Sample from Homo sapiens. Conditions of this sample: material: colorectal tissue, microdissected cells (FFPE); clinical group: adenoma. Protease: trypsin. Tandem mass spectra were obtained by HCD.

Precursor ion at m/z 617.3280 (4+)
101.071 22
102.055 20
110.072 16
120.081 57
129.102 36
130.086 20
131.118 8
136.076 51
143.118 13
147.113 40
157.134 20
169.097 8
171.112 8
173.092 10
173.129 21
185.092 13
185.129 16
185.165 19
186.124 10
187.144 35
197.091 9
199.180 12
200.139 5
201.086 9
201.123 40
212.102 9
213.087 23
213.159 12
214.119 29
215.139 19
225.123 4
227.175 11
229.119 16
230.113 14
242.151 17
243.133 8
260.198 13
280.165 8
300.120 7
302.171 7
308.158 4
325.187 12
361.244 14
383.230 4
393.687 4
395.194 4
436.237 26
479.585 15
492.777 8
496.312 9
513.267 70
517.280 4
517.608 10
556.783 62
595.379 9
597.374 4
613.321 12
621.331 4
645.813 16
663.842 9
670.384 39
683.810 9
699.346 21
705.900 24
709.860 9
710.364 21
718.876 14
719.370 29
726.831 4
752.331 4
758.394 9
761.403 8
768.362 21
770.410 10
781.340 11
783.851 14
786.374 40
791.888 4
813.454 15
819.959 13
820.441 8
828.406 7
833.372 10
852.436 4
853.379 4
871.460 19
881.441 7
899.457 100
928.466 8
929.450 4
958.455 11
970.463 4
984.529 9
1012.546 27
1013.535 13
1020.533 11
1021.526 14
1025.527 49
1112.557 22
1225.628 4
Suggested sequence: AELRNDSLLQTLSPDSEHVTLK
Assignment confidence: confident
Formula: C105H176N30O38
Calculated mass: 2465.2762 Da
Share of listed intensity explained: 46%
Backbone bonds with an ion: 15 of 21
Protein: A-kinase anchor protein 9 (AKAP9, Q99996)
Residues: 3678-3699
Protein's organism: Homo sapiens
Fragment ions:
| m/z | ion |
|---|---|
| 101.071 | imm. Q |
| 102.055 | imm. E |
| 110.072 | imm. H |
| 129.102 | y1-18 |
| 130.086 | y1-17 |
| 147.113 | y1 |
| 173.092 | a2 |
| 201.086 | b2 |
| 260.198 | y2 |
| 300.120 | int(SPD) |
| 302.171 | int(TLS) |
| 361.244 | y3 |
| 393.687 | b7^2 |
| 513.267 | y9^2 |
| 556.783 | y10^2 |
| 597.374 | y5 |
| 613.321 | y11^2 |
| 621.331 | b11^2 |
| 663.842 | y12^2 |
| 699.346 | b6 |
| 718.876 | y13-18^2 |
| 719.370 | y13-17^2 |
| 761.403 | b14-17^2 |
| 768.362 | b7-18 |
| 786.374 | b7 |
| 813.454 | y7 |
| 871.460 | a8 |
| 881.441 | b8-18 |
| 899.457 | b8 |
| 928.466 | y8 |
| 1012.546 | b9 |
| 1025.527 | y9 |
| 1112.557 | y10 |
| 1225.628 | y11 |